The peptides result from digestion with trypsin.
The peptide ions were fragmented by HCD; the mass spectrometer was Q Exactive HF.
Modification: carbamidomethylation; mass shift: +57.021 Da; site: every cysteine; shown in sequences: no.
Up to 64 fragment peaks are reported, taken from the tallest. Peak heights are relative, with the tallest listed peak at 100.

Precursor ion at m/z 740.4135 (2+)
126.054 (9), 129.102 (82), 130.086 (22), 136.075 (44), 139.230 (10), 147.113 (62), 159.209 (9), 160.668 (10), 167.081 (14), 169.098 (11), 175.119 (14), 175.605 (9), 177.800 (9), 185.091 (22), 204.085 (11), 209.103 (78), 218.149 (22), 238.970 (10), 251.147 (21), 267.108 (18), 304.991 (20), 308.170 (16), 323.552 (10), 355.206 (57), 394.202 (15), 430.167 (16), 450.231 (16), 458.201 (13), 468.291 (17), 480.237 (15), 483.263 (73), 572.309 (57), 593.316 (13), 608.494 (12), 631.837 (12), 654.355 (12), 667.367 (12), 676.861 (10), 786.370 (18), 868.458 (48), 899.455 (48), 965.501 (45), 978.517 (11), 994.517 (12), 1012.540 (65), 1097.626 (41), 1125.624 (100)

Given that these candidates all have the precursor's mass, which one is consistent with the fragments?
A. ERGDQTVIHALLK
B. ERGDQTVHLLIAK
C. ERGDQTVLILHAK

The answer is C. Matched b and y ions by option: 6 for A, 6 for B and 11 for C.

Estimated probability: 99%
Peak assignments:
mz,ion
129.102,y1-H2O
130.086,y1-NH3
147.113,y1
218.149,y2
355.206,y3
450.231,b8²⁺
458.201,b4
468.291,y4
667.367,b12²⁺
786.370,b7
899.455,b8
1012.540,b9
1097.626,a10
1125.624,b10